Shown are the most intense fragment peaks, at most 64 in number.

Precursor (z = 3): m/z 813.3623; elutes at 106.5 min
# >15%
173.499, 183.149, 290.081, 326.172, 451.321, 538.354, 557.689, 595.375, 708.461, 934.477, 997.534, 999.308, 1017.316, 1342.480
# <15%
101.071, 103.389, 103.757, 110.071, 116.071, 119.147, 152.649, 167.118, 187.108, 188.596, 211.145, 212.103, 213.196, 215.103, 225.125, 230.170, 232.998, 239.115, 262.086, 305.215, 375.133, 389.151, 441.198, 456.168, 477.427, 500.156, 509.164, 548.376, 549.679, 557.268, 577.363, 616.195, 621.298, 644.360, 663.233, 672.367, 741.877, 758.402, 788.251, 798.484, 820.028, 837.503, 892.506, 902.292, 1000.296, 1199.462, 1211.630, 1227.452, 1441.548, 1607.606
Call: HTGC[Carbamidomethyl]C[Carbamidomethyl]GDNDPIDVC[Carbamidomethyl]EIGSK[TMTpro] (prob. 99%)
Mods: carbamidomethylation on C4, carbamidomethylation on C5, carbamidomethylation on C14 and a TMTpro tag on K19
Elemental formula: C91[13C]7H157N27[15N]2O37S3
Theoretical neutral mass: 2437.0633 Da
Mass error: +0.7 ppm
Intensity explained: 78%
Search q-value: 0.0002
Protein: Inorganic pyrophosphatase (Ppa1, Q9D819)
Location: 110-128
Species: Mus musculus
Assigned peaks: 451.321 -> y1 | 538.354 -> y2 | 595.375 -> y3 | 708.461 -> y4 | 837.503 -> y5 | 997.534 -> y6 | 1211.630 -> y8 | 239.115 -> b2 | 456.168 -> b4 | 616.195 -> b5 | 788.251 -> b7 | 902.292 -> b8 | 1017.316 -> b9 | 509.164 -> b9(2+) | 557.689 -> b10(2+) | 1227.452 -> b11 | 1342.480 -> b12 | 1441.548 -> b13 | 577.363 -> y3-18 | 999.308 -> b9-18 | 1000.296 -> b9-17 | 500.156 -> b9-18(2+) | 663.233 -> b12-17(2+) | 1199.462 -> a11 | 183.149 -> internal PI-28 | 187.108 -> internal DV-28 | 211.145 -> internal PI | 215.103 -> internal DV | 262.086 -> internal C[Carbamidomethyl]E-28 | 290.081 -> internal C[Carbamidomethyl]E | 326.172 -> internal DPI | 375.133 -> internal DVC[Carbamidomethyl] | 389.151 -> internal VC[Carbamidomethyl]E | 441.198 -> internal DPID | 110.071 -> imm(H) | 305.215 -> whole tag

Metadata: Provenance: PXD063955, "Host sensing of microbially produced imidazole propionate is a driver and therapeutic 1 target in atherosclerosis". Species sampled: Mus musculus. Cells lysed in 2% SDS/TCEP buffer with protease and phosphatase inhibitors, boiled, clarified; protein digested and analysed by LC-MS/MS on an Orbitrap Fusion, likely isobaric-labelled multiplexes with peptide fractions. Proteins were proteolysed with trypsin. Instrument: Orbitrap Fusion, HCD.